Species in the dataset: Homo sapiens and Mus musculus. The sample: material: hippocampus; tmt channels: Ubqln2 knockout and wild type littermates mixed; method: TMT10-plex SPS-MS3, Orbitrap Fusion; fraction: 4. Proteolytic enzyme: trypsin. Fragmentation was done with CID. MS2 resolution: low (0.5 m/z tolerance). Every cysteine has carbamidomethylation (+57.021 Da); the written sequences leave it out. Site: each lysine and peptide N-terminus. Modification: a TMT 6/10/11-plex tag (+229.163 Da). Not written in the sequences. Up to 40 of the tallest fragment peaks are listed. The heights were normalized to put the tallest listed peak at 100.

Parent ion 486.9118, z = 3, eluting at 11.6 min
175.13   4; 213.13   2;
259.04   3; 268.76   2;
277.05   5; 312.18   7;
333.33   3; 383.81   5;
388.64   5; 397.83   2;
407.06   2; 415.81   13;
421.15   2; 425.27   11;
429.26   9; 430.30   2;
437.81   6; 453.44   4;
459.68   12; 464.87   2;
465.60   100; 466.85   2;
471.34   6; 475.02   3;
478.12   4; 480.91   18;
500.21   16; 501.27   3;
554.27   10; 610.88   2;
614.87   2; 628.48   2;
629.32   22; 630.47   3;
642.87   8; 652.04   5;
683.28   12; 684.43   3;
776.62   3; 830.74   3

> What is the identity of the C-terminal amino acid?
Arginine, written R.

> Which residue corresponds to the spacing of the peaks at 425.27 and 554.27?
The peaks are 129.00 apart, matching glutamate (E) with residue mass 129.04.

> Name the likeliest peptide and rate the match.
- QAAEM(ox)EELHR [near certain]

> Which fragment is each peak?
- y1, 175.13
- y2, 312.18
- y3, 425.27
- y3^2+, 213.13
- y4, 554.27
- y5, 683.28
- y6^2+, 415.81
- b2, 429.26
- b3, 500.21
- b4, 629.32
- b5^2+, 388.64
- b6^2+, 453.44
- b9^2+, 642.87
- b2 M+1, 430.30
- b3 M+1, 501.27
- b4 M+1, 630.47
- y5 M+1, 684.43